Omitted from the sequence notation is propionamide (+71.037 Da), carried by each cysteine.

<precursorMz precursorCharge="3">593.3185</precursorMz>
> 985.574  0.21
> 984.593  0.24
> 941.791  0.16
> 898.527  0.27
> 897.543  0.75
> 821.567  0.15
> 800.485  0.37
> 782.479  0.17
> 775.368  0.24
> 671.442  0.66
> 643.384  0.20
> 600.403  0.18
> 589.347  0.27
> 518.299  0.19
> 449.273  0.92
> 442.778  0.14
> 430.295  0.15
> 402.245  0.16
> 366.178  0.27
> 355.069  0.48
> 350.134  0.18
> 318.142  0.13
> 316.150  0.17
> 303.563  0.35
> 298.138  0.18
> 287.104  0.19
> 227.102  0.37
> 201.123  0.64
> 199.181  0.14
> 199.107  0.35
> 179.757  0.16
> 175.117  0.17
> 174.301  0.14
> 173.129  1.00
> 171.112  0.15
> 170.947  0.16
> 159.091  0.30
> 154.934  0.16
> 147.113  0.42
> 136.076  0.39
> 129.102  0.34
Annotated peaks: 147.11 y1 +K, 430.30 y4 +GLL, 600.40 y6 +AV, 671.44 y7 +A, 800.49 y8 +E, 897.54 y9 +P, 449.27 y9++, 201.12 b2 +SL, 316.15 b3 +D, 129.10 y1-H2O, 782.48 y8-H2O, 298.14 b3-H2O, 173.13 a2, 171.11 int AV, 199.11 int PE-CO, 227.10 int PE, 350.13 int DSF
Candidate sequences:
  SLDSFMLSPEAAVGLLK	near certain, 99%
PTMs: none
Chemical formula: C80H132N18O25S
Precursor mass error: +0.3 ppm
Explained intensity: 57%
Backbone bonds with an ion: 8 of 16
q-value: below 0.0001
Protein: Transportin-3 (TNPO3, A5D7C4)
Residues: 547-563

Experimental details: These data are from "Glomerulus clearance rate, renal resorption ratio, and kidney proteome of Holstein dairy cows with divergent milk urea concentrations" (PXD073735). The sample derives from Bos taurus. Proteolytic enzyme: trypsin. Which instrument? Q Exactive HF.